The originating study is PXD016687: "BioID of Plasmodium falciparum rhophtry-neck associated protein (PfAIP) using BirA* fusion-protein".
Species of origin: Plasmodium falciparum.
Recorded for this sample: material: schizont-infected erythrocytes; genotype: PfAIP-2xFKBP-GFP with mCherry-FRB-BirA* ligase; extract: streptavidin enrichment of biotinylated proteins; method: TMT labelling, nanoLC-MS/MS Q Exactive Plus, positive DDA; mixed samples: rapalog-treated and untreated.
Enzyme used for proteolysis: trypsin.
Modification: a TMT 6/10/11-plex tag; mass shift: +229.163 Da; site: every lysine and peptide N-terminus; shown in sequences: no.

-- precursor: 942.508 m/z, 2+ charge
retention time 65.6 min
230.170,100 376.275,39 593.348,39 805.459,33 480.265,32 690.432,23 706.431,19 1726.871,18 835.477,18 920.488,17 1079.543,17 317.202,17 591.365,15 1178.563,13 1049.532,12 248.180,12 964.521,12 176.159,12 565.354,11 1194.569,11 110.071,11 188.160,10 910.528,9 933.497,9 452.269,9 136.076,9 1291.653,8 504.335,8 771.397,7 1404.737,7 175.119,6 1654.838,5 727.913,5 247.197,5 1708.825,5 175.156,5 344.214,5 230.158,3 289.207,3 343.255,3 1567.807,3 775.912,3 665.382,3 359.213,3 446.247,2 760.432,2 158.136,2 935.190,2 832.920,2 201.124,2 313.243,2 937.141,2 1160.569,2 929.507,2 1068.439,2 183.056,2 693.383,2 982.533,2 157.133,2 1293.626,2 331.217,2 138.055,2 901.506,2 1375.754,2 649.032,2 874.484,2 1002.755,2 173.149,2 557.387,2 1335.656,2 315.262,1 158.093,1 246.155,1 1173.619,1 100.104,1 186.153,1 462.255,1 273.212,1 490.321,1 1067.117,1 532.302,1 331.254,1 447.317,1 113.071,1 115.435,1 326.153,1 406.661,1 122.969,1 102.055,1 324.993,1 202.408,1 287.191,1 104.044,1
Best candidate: SYLIEEN[+0.9840]DVSQK
Confidence: near certain
Explained intensity: 71%; Cleavages seen: 11 of 11; Observed mass: 1883.001 Da; Order taken from the database: none
Fragment ions: y1 (376.275), y2 (504.335), y3 (591.365), y4 (690.432), y5 (805.459), y6 (920.488), y7 (1049.532), y8 (1178.563), y9 (1291.653), y10 (1404.737), y11 (1567.807), b1 (317.202), b2 (480.265), b3 (593.348), b4 (706.431), b5 (835.477), b6 (964.521), b7 (1079.543), b8 (1194.569), b9 (1293.626), y8-H2O (1160.569), b2-H2O (462.255), a1 (289.207), a2 (452.269), a3 (565.354), prec-H2O(2+) (933.497), E immonium (102.055), Y immonium (136.076), whole tag (230.170)